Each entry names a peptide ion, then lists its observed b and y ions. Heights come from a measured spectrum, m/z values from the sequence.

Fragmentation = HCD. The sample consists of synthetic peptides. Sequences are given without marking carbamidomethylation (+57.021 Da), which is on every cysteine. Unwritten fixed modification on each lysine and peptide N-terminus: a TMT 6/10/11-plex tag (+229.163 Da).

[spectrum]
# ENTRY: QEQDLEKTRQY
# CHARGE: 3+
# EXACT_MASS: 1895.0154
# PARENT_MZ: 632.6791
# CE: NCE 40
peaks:
1. 182.081 (150) "y1"
2. 310.140 (90) "y2"
3. 358.229 (699) "b1"
4. 462.777 (280) "y5^2"
5. 466.241 (100) "y3"
6. 487.271 (460) "b2"
7. 527.298 (50) "y6^2"
8. 567.289 (120) "y4"
9. 583.840 (919) "y7^2"
10. 615.330 (210) "b3"
11. 641.354 (60) "y8^2"
12. 665.374 (200) "b7^2"
13. 705.383 (100) "y9^2"
14. 715.898 (120) "b8^2"
15. 730.357 (999) "b4"
16. 769.904 (110) "y10^2"
17. 793.949 (20) "b9^2"
18. 843.441 (100) "b5"
19. 924.546 (40) "y5"
20. 972.484 (110) "b6"
21. 1053.589 (30) "y6"
22. 1166.673 (20) "y7"
23. 1281.700 (20) "y8"

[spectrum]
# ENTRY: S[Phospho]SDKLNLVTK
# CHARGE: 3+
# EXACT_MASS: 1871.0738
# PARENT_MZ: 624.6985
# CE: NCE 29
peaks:
1. 376.276 (290) "y1"
2. 397.169 (170) "b1"
3. 477.323 (519) "y2"
4. 478.746 (200) "b4^2"
5. 535.288 (280) "b5^2"
6. 576.392 (430) "y3"
7. 599.228 (350) "b3"
8. 637.434 (999) "y7^2"
9. 648.852 (420) "b7^2"
10. 689.476 (190) "y4"
11. 694.948 (60) "y8^2"
12. 698.386 (340) "b8^2"
13. 738.464 (250) "y9^2"
14. 803.519 (130) "y5"
15. 916.603 (60) "y6"

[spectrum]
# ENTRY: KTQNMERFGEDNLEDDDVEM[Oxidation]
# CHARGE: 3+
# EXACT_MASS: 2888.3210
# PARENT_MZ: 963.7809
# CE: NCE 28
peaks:
1. 166.053 (534) "y1"
2. 294.218 (17) "b1^2"
3. 295.096 (482) "y2"
4. 394.164 (86) "y3"
5. 408.771 (52) "b3^2"
6. 465.792 (34) "b4^2"
7. 509.191 (34) "y4"
8. 531.312 (34) "b5^2"
9. 587.428 (52) "b1"
10. 595.834 (86) "b6^2"
11. 624.218 (34) "y5"
12. 673.884 (69) "b7^2"
13. 739.245 (34) "y6"
14. 747.419 (34) "b8^2"
15. 775.929 (17) "b9^2"
16. 840.451 (138) "b10^2"
17. 868.288 (34) "y7"
18. 897.964 (551) "b11^2"
19. 930.577 (17) "b4"
20. 954.986 (293) "b12^2"
21. 1011.528 (189) "b13^2"
22. 1076.049 (293) "b14^2"
23. 1095.415 (34) "y9"
24. 1133.562 (258) "b15^2"
25. 1191.076 (224) "b16^2"
26. 1248.589 (999) "b17^2"
27. 1298.124 (568) "b18^2"
28. 1362.645 (344) "b19^2"

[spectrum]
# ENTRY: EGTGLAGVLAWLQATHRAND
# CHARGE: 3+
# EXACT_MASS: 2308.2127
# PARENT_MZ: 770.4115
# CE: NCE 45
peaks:
1. 306.646 (20) "y5^2"
2. 359.213 (60) "b1"
3. 416.234 (40) "b2"
4. 475.226 (50) "y4"
5. 517.282 (70) "b3"
6. 574.303 (420) "b4"
7. 612.285 (50) "y5"
8. 687.387 (450) "b5"
9. 713.333 (90) "y6"
10. 758.425 (320) "b6"
11. 784.370 (130) "y7"
12. 815.446 (999) "b7"
13. 912.428 (100) "y8"
14. 914.514 (290) "b8"
15. 1025.512 (100) "y9"
16. 1027.599 (70) "b9"
17. 1098.636 (30) "b10"

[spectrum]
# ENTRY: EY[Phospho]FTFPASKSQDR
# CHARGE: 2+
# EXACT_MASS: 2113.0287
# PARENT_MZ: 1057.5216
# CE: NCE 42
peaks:
1. 175.119 (869) "y1"
2. 359.213 (999) "b1"
3. 418.204 (110) "y3"
4. 505.237 (190) "y4"
5. 559.312 (120) "y8^2"
6. 602.242 (310) "b2"
7. 749.311 (170) "b3"
8. 850.359 (140) "b4"
9. 997.427 (130) "b5"
10. 1117.616 (519) "y8"
11. 1165.517 (130) "b7"
12. 1264.685 (130) "y9"
13. 1365.732 (130) "y10"

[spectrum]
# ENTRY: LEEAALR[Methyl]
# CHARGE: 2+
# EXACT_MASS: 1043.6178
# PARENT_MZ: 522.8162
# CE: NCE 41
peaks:
1. 189.135 (999) "y1"
2. 302.219 (40) "y2"
3. 343.254 (190) "b1"
4. 373.256 (40) "y3"
5. 444.293 (260) "y4"
6. 472.297 (210) "b2"
7. 573.336 (250) "y5"
8. 601.339 (440) "b3"
9. 672.377 (579) "b4"
10. 702.378 (150) "y6"
11. 743.414 (470) "b5"
12. 856.498 (60) "b6"

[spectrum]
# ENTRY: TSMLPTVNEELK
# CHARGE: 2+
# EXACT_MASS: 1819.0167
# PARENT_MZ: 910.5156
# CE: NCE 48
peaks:
1. 331.218 (390) "b1"
2. 376.276 (280) "y1"
3. 418.250 (999) "b2"
4. 489.360 (120) "y2"
5. 549.290 (539) "b3"
6. 618.402 (40) "y3"
7. 662.374 (170) "b4"
8. 747.445 (20) "y4"
9. 759.427 (10) "b5"
10. 860.475 (30) "b6"
11. 861.488 (30) "y5"
12. 960.556 (10) "y6"
13. 1158.657 (10) "y8"

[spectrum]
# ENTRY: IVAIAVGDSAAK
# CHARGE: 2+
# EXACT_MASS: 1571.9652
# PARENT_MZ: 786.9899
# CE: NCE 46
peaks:
1. 343.254 (999) "b1"
2. 376.276 (290) "y1"
3. 442.323 (859) "b2"
4. 447.313 (210) "y2"
5. 513.360 (899) "b3"
6. 518.350 (80) "y3"
7. 605.382 (240) "y4"
8. 626.444 (330) "b4"
9. 697.481 (210) "b5"
10. 720.409 (20) "y5"
11. 777.430 (110) "y6"
12. 796.549 (30) "b6"
13. 876.499 (40) "y7"
14. 947.536 (50) "y8"
15. 968.598 (30) "b8"
16. 1060.620 (20) "y9"
17. 1131.657 (20) "y10"

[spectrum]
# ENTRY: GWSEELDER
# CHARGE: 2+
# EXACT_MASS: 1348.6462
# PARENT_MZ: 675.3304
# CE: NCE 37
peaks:
1. 175.119 (340) "y1"
2. 287.192 (110) "b1"
3. 304.162 (999) "y2"
4. 419.188 (30) "y3"
5. 473.271 (90) "b2"
6. 532.273 (50) "y4"
7. 560.303 (70) "b3"
8. 689.346 (160) "b4"
9. 818.388 (240) "b5"
10. 877.390 (50) "y7"
11. 931.472 (60) "b6"
12. 1046.499 (340) "b7"
13. 1063.469 (20) "y8"
14. 1175.542 (50) "b8"